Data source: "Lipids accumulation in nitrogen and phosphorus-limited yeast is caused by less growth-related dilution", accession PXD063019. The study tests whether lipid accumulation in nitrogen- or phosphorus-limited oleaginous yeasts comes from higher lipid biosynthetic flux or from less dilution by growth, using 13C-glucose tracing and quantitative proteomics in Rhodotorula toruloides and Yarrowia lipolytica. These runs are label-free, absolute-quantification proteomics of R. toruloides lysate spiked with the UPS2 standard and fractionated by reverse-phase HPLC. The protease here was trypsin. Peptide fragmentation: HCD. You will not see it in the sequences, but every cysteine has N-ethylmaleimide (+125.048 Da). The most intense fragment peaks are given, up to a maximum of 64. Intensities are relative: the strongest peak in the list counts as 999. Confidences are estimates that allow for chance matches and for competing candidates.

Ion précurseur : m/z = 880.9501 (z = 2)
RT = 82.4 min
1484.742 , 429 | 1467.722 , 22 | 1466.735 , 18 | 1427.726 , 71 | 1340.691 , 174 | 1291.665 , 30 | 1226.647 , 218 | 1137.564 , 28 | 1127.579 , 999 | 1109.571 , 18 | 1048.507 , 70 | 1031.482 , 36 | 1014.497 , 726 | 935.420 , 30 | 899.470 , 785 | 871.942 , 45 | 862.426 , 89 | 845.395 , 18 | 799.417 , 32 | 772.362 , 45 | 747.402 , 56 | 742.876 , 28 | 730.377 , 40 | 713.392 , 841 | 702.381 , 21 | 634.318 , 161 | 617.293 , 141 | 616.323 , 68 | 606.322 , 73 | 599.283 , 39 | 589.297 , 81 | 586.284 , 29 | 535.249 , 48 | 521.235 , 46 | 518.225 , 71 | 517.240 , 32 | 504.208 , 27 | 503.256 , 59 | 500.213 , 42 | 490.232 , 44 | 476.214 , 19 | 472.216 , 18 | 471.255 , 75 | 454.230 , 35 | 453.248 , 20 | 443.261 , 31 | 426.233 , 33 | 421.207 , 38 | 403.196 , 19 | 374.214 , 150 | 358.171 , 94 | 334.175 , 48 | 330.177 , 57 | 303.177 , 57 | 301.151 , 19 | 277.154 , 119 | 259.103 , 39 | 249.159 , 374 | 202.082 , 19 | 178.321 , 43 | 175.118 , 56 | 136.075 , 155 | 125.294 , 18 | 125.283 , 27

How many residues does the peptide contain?
15 residues long.

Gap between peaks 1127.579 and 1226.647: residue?
They sit 99.068 apart, and that matches valine (V) (residue mass 99.068).

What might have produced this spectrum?
YIGSNVLDWPLEAQR (confidence 99%)

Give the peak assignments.
136.075 -> imm. Y, 175.118 -> y1, 202.082 -> int SN, 249.159 -> a2, 259.103 -> int GSN, 277.154 -> b2, 301.151 -> int SNV, 303.177 -> y2, 334.175 -> b3, 358.171 -> int GSNV, 374.214 -> y3, 403.196 -> b4-H2O, 421.207 -> b4, 503.256 -> y4, 517.240 -> b5-H2O, 518.225 -> b5-NH3, 535.249 -> b5, 606.322 -> a6, 617.293 -> b6-NH3, 634.318 -> b6, 713.392 -> y6, 730.377 -> b7-NH3, 742.876 -> y13++, 747.402 -> b7, 799.417 -> y14++, 845.395 -> b8-NH3, 862.426 -> b8, 871.942 -> p-H2O++, 899.470 -> y7, 1014.497 -> y8, 1031.482 -> b9-NH3, 1048.507 -> b9, 1109.571 -> y9-H2O, 1127.579 -> y9, 1226.647 -> y10, 1340.691 -> y11, 1427.726 -> y12, 1466.735 -> y13-H2O, 1467.722 -> y13-NH3, 1484.742 -> y13

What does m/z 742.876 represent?
m/z 742.876 is assigned as y13++, that is, the last 13 residues (GSNVLDWPLEAQR), charge 2+.

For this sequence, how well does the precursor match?
Calc. m/z 880.9519, error -2.1 ppm.